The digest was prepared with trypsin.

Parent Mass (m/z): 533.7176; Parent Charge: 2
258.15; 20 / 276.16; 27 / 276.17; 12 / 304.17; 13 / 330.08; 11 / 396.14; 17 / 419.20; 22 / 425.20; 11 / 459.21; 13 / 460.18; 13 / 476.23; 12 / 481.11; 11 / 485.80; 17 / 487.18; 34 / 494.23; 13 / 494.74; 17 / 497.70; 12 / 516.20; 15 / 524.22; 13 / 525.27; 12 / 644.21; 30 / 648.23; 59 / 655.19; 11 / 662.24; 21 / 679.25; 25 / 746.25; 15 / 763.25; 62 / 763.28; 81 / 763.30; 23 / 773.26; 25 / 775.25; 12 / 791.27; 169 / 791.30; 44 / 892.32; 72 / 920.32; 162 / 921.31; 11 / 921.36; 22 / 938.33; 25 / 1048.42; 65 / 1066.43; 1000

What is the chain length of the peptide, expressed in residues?
7 residues in total.

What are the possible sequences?
FRDY(ph)EEK - 99%

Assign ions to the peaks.
y2-H2O at 258.15; y2 at 276.16; b5^2+ at 396.14; b3 at 419.20; y6^2+ at 460.18; int RDY(ph)E at 644.21; y4 at 648.23; b4 at 662.24; y5 at 763.25; a5 at 763.28; b5-H2O at 773.26; b5 at 791.27; a6 at 892.32; b6 at 920.32; precursor at 1066.43